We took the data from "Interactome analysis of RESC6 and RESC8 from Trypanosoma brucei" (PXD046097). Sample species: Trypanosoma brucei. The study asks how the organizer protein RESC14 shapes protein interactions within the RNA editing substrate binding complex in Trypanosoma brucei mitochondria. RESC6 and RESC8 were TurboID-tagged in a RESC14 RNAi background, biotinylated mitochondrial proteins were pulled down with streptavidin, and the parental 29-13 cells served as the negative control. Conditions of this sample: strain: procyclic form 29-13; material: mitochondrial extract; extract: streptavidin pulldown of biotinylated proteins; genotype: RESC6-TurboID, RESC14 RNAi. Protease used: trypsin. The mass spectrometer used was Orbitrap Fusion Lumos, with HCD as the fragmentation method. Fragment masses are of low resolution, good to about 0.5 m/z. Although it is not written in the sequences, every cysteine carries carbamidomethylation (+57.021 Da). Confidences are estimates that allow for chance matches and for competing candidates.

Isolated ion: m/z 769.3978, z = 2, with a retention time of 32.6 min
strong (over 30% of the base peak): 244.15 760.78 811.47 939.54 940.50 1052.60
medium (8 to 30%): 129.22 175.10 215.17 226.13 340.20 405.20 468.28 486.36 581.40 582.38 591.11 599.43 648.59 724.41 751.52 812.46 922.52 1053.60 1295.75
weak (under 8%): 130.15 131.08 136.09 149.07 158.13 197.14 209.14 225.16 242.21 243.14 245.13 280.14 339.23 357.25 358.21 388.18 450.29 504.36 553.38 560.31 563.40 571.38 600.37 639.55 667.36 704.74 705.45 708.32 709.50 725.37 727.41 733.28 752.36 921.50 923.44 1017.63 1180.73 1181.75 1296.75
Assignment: ELDKIQSGYVTER
Confidence: confident
Formula: C66H108N18O24
Intensity explained: 80%
Backbone bonds with an ion: 10 of 12
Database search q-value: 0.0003
Species: Trypanosoma brucei
Order taken from the database: E1-L2, T11-E12
Peak assignments:
175.10,y1
405.20,y3
504.36,y4
667.36,y5
724.41,y6
811.47,y7
939.54,y8
1052.60,y9
1180.73,y10
591.11,y10++
1295.75,y11
648.59,y11++
243.14,b2
358.21,b3
486.36,b4
599.43,b5
727.41,b6
158.13,y1-NH3
388.18,y3-NH3
921.50,y8-H2O
922.52,y8-NH3
225.16,b2-H2O
226.13,b2-NH3
340.20,b3-H2O
468.28,b4-H2O
581.40,b5-H2O
709.50,b6-H2O
1017.63,b9-NH3
215.17,a2
571.38,a5
760.78,prec-H2O++
136.09,imm(Y)
600.37,b5 13C
725.37,y6 13C
812.46,y7 13C
923.44,y8-NH3 13C
940.50,y8 13C
1053.60,y9 13C
1181.75,y10 13C
1296.75,y11 13C